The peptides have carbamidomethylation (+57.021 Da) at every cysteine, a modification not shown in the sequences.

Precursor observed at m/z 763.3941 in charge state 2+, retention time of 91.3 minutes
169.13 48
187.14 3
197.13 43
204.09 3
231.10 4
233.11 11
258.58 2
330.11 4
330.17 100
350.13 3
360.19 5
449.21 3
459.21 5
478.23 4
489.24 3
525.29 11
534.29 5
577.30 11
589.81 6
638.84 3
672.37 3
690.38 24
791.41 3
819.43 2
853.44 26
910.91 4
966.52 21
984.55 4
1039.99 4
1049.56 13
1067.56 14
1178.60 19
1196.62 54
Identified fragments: y_2 at 233.11; y_3 at 330.17; y_4 at 459.21; b_4 at 478.23; b_5 at 577.30; b_6 at 690.38; b_7 at 853.44; b_8 at 966.52; b_9²⁺ at 534.29; b_10 at 1196.62; b_6-H2O at 672.37; b_9-H2O at 1049.56; b_9-H2O²⁺ at 525.29; b_10-H2O at 1178.60; b_10-H2O²⁺ at 589.81; PV-CO internal at 169.13; PV internal at 197.13; TE internal at 231.10; GYE internal at 350.13
Call: KGYEVIYLTEPVD, almost certain, 99%
Modifications: none | Elemental formula: C71H108N14O23 | Monoisotopic mass: 1524.7712 Da | Error: +1.6 ppm | Matched intensity: 88% | Species: Cricetulus griseus | Cleavage: one end was not made by the enzyme | Stretches of unproven order: K1-E4, V12-D13

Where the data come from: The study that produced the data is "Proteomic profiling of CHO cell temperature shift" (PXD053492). Species of origin: Cricetulus griseus. Conditions of this sample: strain: CHO-K1 (monoclonal antibody producing); material: cells; medium: SFM-II; treatment: 37 °C (no shift). Enzyme: trypsin. Tandem mass spectra were obtained on Orbitrap Eclipse by means of HCD fragmentation.